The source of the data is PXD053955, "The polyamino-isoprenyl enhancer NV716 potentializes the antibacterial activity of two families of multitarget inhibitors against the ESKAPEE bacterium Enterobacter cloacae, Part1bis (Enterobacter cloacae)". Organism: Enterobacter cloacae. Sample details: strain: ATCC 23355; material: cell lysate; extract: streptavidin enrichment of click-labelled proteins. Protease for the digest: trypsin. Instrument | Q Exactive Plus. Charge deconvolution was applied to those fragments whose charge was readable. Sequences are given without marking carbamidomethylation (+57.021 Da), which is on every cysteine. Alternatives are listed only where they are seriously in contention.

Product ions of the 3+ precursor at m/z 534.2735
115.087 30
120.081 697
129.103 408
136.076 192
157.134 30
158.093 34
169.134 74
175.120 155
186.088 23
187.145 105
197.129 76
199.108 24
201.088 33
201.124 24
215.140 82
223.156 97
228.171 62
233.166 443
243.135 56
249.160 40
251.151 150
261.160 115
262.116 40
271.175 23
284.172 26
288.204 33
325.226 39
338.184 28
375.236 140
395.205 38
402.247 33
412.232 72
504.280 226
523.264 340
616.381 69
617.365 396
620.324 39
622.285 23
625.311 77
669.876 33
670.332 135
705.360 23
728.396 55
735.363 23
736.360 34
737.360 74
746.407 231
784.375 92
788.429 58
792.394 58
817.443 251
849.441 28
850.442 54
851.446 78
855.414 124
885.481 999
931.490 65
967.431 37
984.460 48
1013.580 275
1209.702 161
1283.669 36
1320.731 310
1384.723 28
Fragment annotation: y1+ +R 175.120, y2+ +I 288.204, y3+ +S 375.236, y4+ +E 504.280, y5+ +L 617.365, y6+ +E 746.407, y7+ +A 817.443, y8+ +N 931.490, b2+ +HI 251.151, b3+ +S 338.184, b4+ +G 395.205, b5+ +Q 523.264, b6+ +F 670.332, b7+ +N 784.375, b8+ +A 855.414, b9+ +E 984.460, y1-NH3+ 158.093, y2-NH3+ 271.175, y6-H2O+ 728.396, b9-NH3+ 967.431, a2+ 223.156, internal GQ 186.088, internal AE 201.088, internal IS 201.124, internal EL-CO 215.140, internal EL 243.135, imm(F) 120.081
Assignment: HISGQFNAELESIR
Confidence: secure, 99%
Mass error: -1.2 ppm | Matched intensity: 46% | Bond coverage: 12 of 13 | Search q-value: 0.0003 | From protein: Phosphate-specific transport system accessory protein PhoU (phoU, O32488) | Protein positions: 9-22 | Organism: Enterobacter cloacae | Neutral mass: 1599.799 Da | Order not shown by the fragments: H1-I2